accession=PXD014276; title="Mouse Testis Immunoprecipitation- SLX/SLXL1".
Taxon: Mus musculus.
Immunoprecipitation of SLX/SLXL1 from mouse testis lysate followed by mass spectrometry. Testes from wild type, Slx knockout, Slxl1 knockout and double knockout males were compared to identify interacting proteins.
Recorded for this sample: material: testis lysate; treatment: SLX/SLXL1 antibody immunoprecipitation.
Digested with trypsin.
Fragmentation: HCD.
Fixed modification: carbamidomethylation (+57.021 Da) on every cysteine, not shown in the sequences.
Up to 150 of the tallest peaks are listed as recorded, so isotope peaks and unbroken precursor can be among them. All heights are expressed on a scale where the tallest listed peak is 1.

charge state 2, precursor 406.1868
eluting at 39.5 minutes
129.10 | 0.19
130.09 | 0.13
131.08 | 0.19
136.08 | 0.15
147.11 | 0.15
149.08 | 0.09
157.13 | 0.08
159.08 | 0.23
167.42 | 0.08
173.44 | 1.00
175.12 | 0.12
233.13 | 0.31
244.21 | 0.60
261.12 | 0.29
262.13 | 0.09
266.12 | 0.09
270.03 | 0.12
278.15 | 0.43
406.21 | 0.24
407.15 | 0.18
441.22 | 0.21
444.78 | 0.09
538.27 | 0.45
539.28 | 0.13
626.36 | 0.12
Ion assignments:
* 147.11 = y1 +K
* 278.15 = y2 +M
* 441.22 = y3 +Y
* 538.27 = y4 +P
* 159.08 = b2 +TG
* 129.10 = y1-H2O
* 130.09 = y1-NH3
* 131.08 = a2
* 233.13 = internal PY-CO
* 261.12 = internal PY
* 136.08 = immonium Y
* 262.13 = internal PY 13C
* 539.28 = y4 13C
Sequence: TGDPYMK
Conf.: 0.99
Runners-up: none
Formula: C35H54N8O12S
Calculated mass: 810.3582 Da
Precursor mass error: +1.1 ppm
Intensity explained: 51%
Bonds covered: 5 of 6
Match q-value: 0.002